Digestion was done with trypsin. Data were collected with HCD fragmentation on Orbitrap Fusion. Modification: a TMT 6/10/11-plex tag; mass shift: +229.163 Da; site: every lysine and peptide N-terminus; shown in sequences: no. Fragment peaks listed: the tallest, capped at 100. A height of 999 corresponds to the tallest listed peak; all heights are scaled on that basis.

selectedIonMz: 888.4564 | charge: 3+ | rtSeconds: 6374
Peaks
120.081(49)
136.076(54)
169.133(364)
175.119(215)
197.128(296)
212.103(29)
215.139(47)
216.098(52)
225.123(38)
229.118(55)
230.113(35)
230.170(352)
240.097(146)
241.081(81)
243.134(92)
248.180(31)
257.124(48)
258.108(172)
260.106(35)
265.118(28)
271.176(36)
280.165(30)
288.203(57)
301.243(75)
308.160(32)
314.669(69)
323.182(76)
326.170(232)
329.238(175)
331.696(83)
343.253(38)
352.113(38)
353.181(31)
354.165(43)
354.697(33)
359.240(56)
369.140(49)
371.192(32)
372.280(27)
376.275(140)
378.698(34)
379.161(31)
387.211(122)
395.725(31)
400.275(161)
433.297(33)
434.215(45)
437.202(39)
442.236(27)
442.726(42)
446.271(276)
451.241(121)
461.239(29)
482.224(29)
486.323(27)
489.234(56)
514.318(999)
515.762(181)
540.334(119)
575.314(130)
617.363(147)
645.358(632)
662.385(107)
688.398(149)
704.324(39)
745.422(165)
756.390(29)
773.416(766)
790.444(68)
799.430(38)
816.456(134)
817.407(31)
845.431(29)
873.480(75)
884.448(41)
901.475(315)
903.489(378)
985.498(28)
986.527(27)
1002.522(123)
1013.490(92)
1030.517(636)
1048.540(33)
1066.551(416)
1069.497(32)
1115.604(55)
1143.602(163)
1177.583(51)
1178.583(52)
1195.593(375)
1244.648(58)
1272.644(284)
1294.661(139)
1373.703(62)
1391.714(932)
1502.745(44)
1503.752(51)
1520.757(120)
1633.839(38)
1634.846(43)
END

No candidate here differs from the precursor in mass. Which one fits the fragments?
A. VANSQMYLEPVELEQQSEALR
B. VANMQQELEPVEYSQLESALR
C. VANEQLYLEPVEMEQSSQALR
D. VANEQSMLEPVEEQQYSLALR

Option B. b and y ions matched: 7 for A, 23 for B, 6 for C and 6 for D.

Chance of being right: 0.99
Matched peaks:
136.076 immonium Y
169.133 int. PV-CO
175.119 y1
197.128 int. PV
215.139 int. EL-CO
216.098 int. SQ
225.123 int. EL-H2O
229.118 int. VE
230.113 int. QE-CO
230.170 tag ion
240.097 int. QE-H2O
243.134 int. EL
257.124 int. QQ
258.108 int. QE
260.106 int. MQ
271.176 y2-NH3
288.203 y2
301.243 a1
308.160 int. EPV-H2O
326.170 int. EPV
329.238 b1
353.181 int. QEL-H2O
359.240 y3
371.192 int. QEL
372.280 a2
379.161 int. YSQ
400.275 b2
446.271 y4
486.323 a3
489.234 int. PVEY
514.318 b3
575.314 y5
617.363 a4
645.358 b4
688.398 y6
704.324 int. PVEYSQ
745.422 a5
756.390 b5-NH3
773.416 b5
799.430 y7-NH3
816.456 y7
873.480 a6
884.448 b6-NH3
901.475 b6
903.489 y8
1002.522 a7
1013.490 b7-NH3
1030.517 b7
1048.540 y9-H2O
1066.551 y9
1115.604 a8
1143.602 b8
1177.583 y10-H2O
1178.583 y10-H2O M+1
1195.593 y10
1244.648 a9
1272.644 b9
1294.661 y11
1373.703 y12-H2O
1391.714 y12
1502.745 y13-H2O
1503.752 y13-H2O M+1
1520.757 y13
1633.839 y14
1634.846 y14 M+1